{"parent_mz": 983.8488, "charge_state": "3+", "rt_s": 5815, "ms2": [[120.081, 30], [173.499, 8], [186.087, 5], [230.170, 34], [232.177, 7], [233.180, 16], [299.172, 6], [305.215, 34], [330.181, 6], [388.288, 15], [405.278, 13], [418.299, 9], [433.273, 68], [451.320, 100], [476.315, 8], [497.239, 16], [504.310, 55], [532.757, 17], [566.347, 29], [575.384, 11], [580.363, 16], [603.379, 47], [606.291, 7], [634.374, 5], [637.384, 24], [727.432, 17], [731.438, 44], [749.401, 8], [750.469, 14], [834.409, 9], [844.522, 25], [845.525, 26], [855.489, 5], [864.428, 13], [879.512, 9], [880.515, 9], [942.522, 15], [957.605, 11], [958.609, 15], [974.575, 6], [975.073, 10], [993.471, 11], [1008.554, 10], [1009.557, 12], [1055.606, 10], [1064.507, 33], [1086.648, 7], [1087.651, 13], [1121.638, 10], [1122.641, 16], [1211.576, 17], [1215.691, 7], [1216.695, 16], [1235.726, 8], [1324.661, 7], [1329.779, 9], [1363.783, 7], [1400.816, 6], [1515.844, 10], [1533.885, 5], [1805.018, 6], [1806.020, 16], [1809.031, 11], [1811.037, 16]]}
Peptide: (tmtpro)-LTDDDEAFLSANAGAVLSQFEK(tmtpro)
Reliability: high, 99%
Mods: a TMTpro tag on the N-terminus and a TMTpro tag on K22 | Molecular formula: C118[13C]14H207N27[15N]4O44 | Protein match: Protein LZIC (Lzic, Q5PQN7) | Neutral mass: 2948.525 Da | Residues the ladder does not order: T2-D3, S10-V16
Peak identities:
- y1+, 451.320
- y2+, 580.363
- y3+, 727.432
- y4+, 855.489
- y5+, 942.522
- y6+, 1055.606
- b1+, 418.299
- b3+, 634.374
- b4+, 749.401
- b5+, 864.428
- b6+, 993.471
- b7+, 1064.507
- b8+, 1211.576
- b9+, 1324.661
- internal-AGAV, 299.172
- imm. F, 120.081
- whole tag, 305.215
Likely co-fragmented peptide: (tmtpro)-QAVQILEELADK(tmtpro), 2+, precursor 983.08. Ions: b2+ 504.310, y2+ 566.347, b3+ 603.379, y3+ 637.384, b4+ 731.438, y4+ 750.469, b5+ 844.522, y5+ 879.512, b6+ 957.605, y6+ 1008.554, b7+ 1086.648, y7+ 1121.638, b8+ 1215.691

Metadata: Species: Rattus norvegicus. Conditions of this sample: material: whole brain. The proteins underwent trypsin digestion. Acquired on Orbitrap Fusion with HCD.